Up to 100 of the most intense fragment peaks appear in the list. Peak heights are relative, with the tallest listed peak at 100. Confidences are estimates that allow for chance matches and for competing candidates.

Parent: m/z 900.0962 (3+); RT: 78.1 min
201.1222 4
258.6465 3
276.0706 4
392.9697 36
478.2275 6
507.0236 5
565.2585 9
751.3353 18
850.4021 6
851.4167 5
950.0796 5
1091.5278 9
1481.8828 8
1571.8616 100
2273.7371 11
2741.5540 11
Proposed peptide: FNSEPDSIQGIGNFTQIVWSSSER
Confidence: 0.60
Other possibilities: something unlisted, probability 0.40
Assigned peaks: y4 = 478.2275; y5 = 565.2585; y6 = 751.3353; y7 = 850.4021; y9 = 1091.5278

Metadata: The specimen is from Schistosoma mansoni. Sample conditions: material: esophageal fragment of adult worm; time: adult, 45 days after mouse infection. Protein cleavage by trypsin. For these measurements the instrument was Q Exactive HF.